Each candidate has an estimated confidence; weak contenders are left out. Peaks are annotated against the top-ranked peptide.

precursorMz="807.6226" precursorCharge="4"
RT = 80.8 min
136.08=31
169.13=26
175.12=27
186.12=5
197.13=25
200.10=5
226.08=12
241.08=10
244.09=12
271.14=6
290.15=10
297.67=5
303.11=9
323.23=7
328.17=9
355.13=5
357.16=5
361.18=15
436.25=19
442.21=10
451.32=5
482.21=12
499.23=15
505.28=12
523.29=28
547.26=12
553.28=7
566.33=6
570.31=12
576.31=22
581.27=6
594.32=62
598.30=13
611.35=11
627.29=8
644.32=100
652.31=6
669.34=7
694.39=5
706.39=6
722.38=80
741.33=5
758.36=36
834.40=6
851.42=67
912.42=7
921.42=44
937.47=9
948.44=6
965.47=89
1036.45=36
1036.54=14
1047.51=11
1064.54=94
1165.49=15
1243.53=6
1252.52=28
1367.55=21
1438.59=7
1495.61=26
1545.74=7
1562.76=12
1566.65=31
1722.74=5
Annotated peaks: 175.12 is y1 | 290.15 is y2 | 361.18 is y3 | 547.26 is y4 | 644.32 is y5 | 758.36 is y6 | 921.42 is y7 | 1036.45 is y8 | 1165.49 is y9 | 1252.52 is y10 | 1367.55 is y11 | 1438.59 is y12 | 1495.61 is y13 | 1566.65 is y14 | 1722.74 is y16 | 436.25 is b1 | 523.29 is b2 | 594.32 is b3 | 722.38 is b4 | 851.42 is b5 | 965.47 is b6 | 1064.54 is b7 | 1562.76 is b12 | 627.29 is y5-NH3 | 741.33 is y6-NH3 | 505.28 is b2-H2O | 576.31 is b3-H2O | 834.40 is b5-NH3 | 948.44 is b6-NH3 | 1047.51 is b7-NH3 | 1545.74 is b12-NH3 | 566.33 is a3 | 694.39 is a4 | 937.47 is a6 | 1036.54 is a7 | 169.13 is int. VP-CO | 197.13 is int. VP | 200.10 is int. AQ | 226.08 is int. EN-H2O | 244.09 is int. EN | 271.14 is int. NGV | 303.11 is int. MNG | 328.17 is int. PVM | 442.21 is int. PVMN | 499.23 is int. PVMNG | 598.30 is int. PVMNGV | 136.08 is imm Y
Proposed sequence: [+304.2071]-MSAQENVPVMNGVAGADSEDYNPWADR - 0.99
Mods: a TMTpro tag on the N-terminus
Formula: C130[13C]7H208N36[15N]2O48S2
Calculated mass: 3226.4620 Da
Error: -0.2 ppm
Bond coverage: 23 of 26
Source protein: BAR/IMD domain-containing adapter protein 2 (Baiap2, Q6GMN2)
Taxon: Rattus norvegicus

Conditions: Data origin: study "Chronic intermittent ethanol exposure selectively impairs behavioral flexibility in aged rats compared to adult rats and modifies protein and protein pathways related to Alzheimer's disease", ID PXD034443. The biological source of the sample is Rattus norvegicus. Experimental condition: material: hippocampus; time: aged (70 weeks old at start); tmt mix: ethanol gavage and water gavage rats; fraction: 15. Digestion was done with trypsin. MS instrument: Q Exactive HF.